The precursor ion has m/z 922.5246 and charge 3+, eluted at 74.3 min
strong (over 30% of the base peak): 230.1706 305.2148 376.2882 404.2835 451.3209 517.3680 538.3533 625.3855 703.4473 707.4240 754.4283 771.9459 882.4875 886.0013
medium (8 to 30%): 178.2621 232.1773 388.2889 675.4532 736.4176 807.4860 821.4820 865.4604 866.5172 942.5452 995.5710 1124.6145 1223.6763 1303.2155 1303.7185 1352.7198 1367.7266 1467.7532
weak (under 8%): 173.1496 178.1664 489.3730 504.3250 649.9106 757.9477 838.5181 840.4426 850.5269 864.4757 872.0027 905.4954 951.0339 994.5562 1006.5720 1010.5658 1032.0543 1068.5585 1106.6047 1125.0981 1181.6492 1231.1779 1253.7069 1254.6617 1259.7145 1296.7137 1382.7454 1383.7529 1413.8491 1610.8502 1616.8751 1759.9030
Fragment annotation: 305.2148: whole tag; 376.2882: a1; 404.2835: b1; 451.3209: y1; 489.3730: a2; 517.3680: b2; 538.3533: y2; 625.3855: y3; 649.9106: b5++; 675.4532: a3; 703.4473: b3; 707.4240: b6++; 736.4176: y4-H2O; 754.4283: y4; 771.9459: b7++; 821.4820: b8++; 838.5181: a4; 840.4426: int(YK(tmtpro)DE); 864.4757: y5-H2O; 865.4604: y5-NH3; 866.5172: b4; 882.4875: y5; 886.0013: b9++; 942.5452: b10++; 995.5710: y6; 1006.5720: b11++; 1032.0543: y12++; 1106.6047: y7-H2O; 1124.6145: y7; 1125.0981: y13++; 1181.6492: y14++; 1223.6763: y8; 1352.7198: y9; 1413.8491: b6; 1467.7532: y10
Best candidate: (tmtpro)-VLWYK(tmtpro)DEVEIQESSK(tmtpro) (near certain, 99%)
PTMs: a TMTpro tag on the N-terminus, a TMTpro tag on K5 and a TMTpro tag on K15; Monoisotopic mass: 2764.5469 Da; Error: +1.8 ppm; Intensity explained: 74%; Bond coverage: 14 of 14; From protein: Titin (Ttn, A2ASS6); Measured neutral mass: 2764.552 Da

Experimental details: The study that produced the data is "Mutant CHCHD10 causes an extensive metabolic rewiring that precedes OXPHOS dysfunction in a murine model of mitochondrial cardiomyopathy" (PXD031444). Taxonomy: Mus musculus. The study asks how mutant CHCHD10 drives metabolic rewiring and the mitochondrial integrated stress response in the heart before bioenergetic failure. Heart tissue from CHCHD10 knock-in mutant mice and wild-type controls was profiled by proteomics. Digest: trypsin. The instrument in this experiment was Orbitrap Fusion Lumos; ions were fragmented by HCD.